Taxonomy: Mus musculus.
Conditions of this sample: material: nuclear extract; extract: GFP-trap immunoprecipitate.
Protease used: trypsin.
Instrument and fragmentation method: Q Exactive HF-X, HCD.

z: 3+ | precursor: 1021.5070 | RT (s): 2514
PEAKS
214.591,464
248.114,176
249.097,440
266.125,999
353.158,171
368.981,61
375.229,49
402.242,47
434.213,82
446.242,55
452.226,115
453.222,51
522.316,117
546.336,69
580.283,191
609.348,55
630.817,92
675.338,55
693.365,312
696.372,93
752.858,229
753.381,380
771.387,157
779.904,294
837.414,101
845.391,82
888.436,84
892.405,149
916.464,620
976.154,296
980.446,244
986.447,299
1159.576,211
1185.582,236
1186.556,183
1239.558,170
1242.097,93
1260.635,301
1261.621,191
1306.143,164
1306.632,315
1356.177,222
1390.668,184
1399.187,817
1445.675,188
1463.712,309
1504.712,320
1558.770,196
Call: HQSVQLPREGQEDQGLTKDYGSSPLHR
Certainty: 99%
Calculated monoisotopic mass: 3061.4966 Da
Precursor mass error: +0.8 ppm
Explained intensity: 64%
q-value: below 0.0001
From protein: Polypyrimidine tract-binding protein 1 (Ptbp1, P17225)
Stretches of unproven order: H1-Q2, P7-Q11, Q14-G15, L16-T17, K18-D19, Y20-G21, P24-R27
Annotated peaks: 522.32 y4 | 609.35 y5 +S | 696.37 y6 +S | 916.46 y8 +YG | 1159.58 y10 +KD | 1558.77 y14 | 779.90 y14(2+) | 837.41 y15(2+) +D | 1185.58 y21(2+) | 1242.10 y22(2+) +L | 1306.14 y23(2+) +Q | 1399.19 y25(2+) +SV | 266.13 b2 +HQ | 353.16 b3 +S | 452.23 b4 +V | 580.28 b5 +Q | 693.37 b6 +L | 1260.64 b11 | 630.82 b11(2+) | 1504.71 b13 +ED | 752.86 b13(2+) | 845.39 b15(2+) +QG | 771.39 y14-17(2+) | 1390.67 y25-17(2+) | 248.11 b2-18 | 249.10 b2-17 | 434.21 b4-18